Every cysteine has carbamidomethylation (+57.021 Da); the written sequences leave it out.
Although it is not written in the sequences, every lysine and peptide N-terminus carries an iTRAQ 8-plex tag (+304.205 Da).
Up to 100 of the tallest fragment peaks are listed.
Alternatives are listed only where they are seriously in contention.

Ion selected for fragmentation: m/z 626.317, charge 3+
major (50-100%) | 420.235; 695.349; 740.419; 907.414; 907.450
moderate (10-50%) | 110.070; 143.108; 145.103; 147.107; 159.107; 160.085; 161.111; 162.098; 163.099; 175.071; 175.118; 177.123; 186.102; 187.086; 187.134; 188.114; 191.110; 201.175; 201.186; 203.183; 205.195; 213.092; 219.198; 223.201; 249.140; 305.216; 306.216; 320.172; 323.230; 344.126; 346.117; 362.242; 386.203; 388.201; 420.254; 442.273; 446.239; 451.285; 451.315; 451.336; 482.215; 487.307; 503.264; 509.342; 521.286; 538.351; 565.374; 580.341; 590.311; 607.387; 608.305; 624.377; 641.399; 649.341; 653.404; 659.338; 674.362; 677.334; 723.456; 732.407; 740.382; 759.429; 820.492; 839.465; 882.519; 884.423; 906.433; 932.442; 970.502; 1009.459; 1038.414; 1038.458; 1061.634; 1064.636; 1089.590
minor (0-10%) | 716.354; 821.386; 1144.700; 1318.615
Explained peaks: {"internal PDM": 344.126, "b1": 420.235, "y1": 451.315, "b2-H2O": 503.264, "b2": 521.286, "y2": 538.351, "b3-H2O": 590.311, "b3": 608.305, "b4-H2O": 677.334, "b4": 695.349, "y4": 740.419, "y5": 839.465, "b6": 907.414, "y6": 970.502, "b7": 1038.458}
Best candidate: DTSSPDMVDSSK (99%)
Share of listed intensity explained: 30%
Bonds covered: 9 of 11
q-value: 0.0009

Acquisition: Sample species: Arachis hypogaea. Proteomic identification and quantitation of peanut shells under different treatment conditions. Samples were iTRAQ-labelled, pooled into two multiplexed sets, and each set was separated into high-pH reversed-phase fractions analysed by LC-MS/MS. Experimental condition: run type: fraction series; material: shell; extract: high-pH reversed-phase peptide fraction; itraq channels: mixed treatment conditions. Proteins were subjected to digestion with trypsin. The measurements were made on TripleTOF 5600.